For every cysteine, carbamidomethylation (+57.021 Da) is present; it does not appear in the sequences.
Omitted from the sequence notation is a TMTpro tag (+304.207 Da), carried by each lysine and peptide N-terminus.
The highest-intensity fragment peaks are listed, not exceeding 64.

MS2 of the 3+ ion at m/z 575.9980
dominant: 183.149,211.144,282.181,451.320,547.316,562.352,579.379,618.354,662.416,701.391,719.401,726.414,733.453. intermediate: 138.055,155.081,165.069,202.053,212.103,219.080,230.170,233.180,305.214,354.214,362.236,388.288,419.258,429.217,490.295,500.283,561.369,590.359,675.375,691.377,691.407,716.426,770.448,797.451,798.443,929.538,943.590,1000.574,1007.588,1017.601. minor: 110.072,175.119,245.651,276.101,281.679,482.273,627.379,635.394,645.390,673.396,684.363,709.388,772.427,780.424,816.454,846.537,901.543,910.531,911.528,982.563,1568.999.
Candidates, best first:
#1 GQGATPLAM[Oxidation]QK [0.99]
Chemical formula: C62[13C]14H130N16[15N]4O22S
Share of listed intensity explained: 81%
Species: Python bivittatus
Order taken from the database: none
Peak annotations:
mz,ion
183.149,PL-28 internal
211.144,PL internal
219.080,AM[Oxidation] internal
276.101,M[Oxidation]Q internal
281.679,y2-17^2
282.181,PLA internal
305.214,tag ion
362.236,b1
429.217,PLAM[Oxidation] internal
451.320,y1
490.295,b2
547.316,b3
561.369,y2-18
562.352,y2-17
579.379,y2
590.359,a4
618.354,b4
662.416,y3-64
691.407,a5
701.391,b5-18
709.388,y3-17
719.401,b5
726.414,y3
733.453,y4-64
780.424,y4-17
797.451,y4
798.443,b6-18
816.454,b6
846.537,y5-64
901.543,a7
910.531,y5
911.528,b7-18
929.538,b7
943.590,y6-64
982.563,b8-18
1000.574,b8
1007.588,y6

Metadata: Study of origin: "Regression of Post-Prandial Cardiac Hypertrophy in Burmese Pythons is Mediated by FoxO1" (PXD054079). Biological source: Python bivittatus. The sample: material: heart ventricle tissue; mixed: pooled feeding timepoints (TMT multiplex). Peptides were generated by digestion with trypsin. Run on Q Exactive HF-X. Fragments with a clear isotope pattern were recalculated as singly charged ions.